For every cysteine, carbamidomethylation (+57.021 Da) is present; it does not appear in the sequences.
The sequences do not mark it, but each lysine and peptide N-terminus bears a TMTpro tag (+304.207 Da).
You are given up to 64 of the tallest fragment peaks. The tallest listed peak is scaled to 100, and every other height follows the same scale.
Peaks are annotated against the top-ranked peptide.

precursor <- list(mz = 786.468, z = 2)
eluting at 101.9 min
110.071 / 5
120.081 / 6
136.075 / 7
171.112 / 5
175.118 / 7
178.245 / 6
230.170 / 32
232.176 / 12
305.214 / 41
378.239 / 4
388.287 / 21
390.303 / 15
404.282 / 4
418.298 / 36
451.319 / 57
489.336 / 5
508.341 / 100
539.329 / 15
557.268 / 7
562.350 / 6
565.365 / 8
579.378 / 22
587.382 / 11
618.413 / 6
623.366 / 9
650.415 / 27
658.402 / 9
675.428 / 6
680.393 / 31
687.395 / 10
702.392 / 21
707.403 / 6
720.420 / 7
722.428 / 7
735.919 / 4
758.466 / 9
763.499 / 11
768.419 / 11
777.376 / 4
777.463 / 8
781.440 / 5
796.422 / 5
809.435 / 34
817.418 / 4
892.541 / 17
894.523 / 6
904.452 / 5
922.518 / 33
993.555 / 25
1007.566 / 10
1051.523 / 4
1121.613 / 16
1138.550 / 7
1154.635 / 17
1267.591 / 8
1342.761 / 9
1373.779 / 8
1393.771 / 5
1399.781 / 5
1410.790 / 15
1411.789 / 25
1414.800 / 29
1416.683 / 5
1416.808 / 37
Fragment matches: 451.319 (y1) | 305.214 (intact tag) | 418.298 (b1) | 809.435 (b4) | 922.518 (b5) | 680.393 (b3) | 650.415 (y3) | 993.555 (b6) | 579.378 (y2) | 892.541 (y5) | 1154.635 (y7) | 1121.613 (b7) | 390.303 (a1) | 763.499 (y4) | 1007.566 (y6) | 565.365 (b2) | 777.463 (precursor-H2O^2) | 120.081 (imm(F)) | 562.350 (y2-NH3) | 894.523 (a5) | 781.440 (a4)
Sequences that fit:
#1 LFDELAQK (99%)
Modified residues: only the fixed ones | Chemical formula: C60[13C]14H120N12[15N]4O20 | Calculated mass: 1570.9216 Da | Share of listed intensity explained: 45% | Protein: AFG1-like ATPase (AFG1L, Q8WV93) | Organism: Homo sapiens | Neutral mass: 1570.921 Da | Residues the ladder does not order: none

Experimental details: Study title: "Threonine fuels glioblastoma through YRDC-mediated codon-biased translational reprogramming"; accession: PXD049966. Sample species: Homo sapiens. Conditions of this sample: strain: GSC456; material: glioblastoma stem cells; health: glioblastoma; fraction: 04. The digestion used trypsin. Mass spectrometer Orbitrap Fusion Lumos, fragmentation HCD.